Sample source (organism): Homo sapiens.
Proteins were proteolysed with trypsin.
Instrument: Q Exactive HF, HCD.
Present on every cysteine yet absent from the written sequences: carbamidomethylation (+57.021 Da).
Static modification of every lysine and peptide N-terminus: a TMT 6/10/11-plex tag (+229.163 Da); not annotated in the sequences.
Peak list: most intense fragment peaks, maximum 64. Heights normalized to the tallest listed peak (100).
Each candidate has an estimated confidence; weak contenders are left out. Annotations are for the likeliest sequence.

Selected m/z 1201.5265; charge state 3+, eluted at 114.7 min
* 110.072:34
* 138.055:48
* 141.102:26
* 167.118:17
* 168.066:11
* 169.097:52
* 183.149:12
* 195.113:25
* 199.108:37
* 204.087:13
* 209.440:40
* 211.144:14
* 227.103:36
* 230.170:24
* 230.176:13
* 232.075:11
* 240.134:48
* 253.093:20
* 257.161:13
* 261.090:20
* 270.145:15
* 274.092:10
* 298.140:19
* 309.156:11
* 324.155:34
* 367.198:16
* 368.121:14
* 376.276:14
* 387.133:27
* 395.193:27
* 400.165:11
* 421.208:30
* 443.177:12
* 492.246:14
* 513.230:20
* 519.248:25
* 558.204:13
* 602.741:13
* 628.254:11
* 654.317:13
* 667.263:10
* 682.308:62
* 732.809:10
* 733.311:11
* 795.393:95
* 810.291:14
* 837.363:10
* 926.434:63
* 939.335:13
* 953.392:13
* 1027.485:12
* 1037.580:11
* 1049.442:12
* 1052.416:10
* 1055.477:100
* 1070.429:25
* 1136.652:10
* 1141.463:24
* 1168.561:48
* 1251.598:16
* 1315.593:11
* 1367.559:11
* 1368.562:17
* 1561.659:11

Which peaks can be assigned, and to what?
y4 = 513.230; y5 +D = 628.254; y9 = 1070.429; y10 +A = 1141.463; y12 +PE = 1367.559; y13^2 +P = 732.809; y14 +P = 1561.659; b2 +CE = 519.248; b3 +Y = 682.308; b4 +L = 795.393; b5 +M = 926.434; b6 +E = 1055.477; b7 +L = 1168.561; b8 +M[+15.9949] = 1315.593; y9-H2O = 1052.416; b8-CH4SO = 1251.598; a3 = 654.317; a6 = 1027.485; PAA internal = 240.134; TPA internal = 270.145; PEA internal = 298.140; PEP internal = 324.155; DDH internal = 368.121; CPE internal = 387.133; PPEA internal = 395.193; PAAC internal = 400.165; PEPP internal = 421.208; PTED internal = 443.177; PPPEA internal = 492.246; PTEDD internal = 558.204; imm H = 110.072; tag ion = 230.170; y13^2+i = 733.311; y12+i = 1368.562

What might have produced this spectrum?
CEYLMELM[+15.9949]TPAACPEPPPEAPTEDDHDEL
Probability correct: 0.99

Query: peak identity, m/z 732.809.
mz=732.809; ion=y13^2; description=the last 13 residues (PPEAPTEDDHDEL), charge 2+

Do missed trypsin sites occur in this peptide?
Count: 0.